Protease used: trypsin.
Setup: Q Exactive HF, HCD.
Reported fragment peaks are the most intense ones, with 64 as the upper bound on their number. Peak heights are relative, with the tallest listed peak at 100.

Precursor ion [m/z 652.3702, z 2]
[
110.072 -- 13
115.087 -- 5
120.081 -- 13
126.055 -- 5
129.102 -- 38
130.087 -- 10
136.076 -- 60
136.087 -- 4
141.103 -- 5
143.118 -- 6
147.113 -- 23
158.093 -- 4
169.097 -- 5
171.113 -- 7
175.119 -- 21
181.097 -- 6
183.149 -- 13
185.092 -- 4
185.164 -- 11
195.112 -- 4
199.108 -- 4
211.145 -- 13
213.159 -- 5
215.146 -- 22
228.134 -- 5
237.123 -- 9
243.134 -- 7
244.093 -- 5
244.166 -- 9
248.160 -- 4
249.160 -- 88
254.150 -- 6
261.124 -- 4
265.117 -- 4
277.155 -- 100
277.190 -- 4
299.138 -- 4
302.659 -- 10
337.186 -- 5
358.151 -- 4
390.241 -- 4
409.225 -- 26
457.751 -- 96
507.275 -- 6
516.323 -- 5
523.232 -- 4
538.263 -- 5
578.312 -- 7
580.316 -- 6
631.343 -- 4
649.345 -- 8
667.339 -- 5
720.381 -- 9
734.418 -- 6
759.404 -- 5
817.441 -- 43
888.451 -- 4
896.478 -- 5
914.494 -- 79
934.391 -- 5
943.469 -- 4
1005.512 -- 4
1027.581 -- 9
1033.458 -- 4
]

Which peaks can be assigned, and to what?
y1 147.113
y2 248.160
y5 507.275
y6 578.312
y7 649.345
y8 720.381
y9 817.441
y9^2 409.225
y10 914.494
y10^2 457.751
y11 1027.581
b2 277.155
b3 390.241
y1-H2O 129.102
y1-NH3 130.087
y7-H2O 631.343
y10-H2O 896.478
a2 249.160
int. PA-CO 141.103
int. PA 169.097
int. LP-CO 183.149
int. PP 195.112
int. LP 211.145
int. PPAA 337.186
imm. Y 136.076

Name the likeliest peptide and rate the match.
1. LYLPPAAATASTK 0.99

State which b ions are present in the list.
b2 and b3.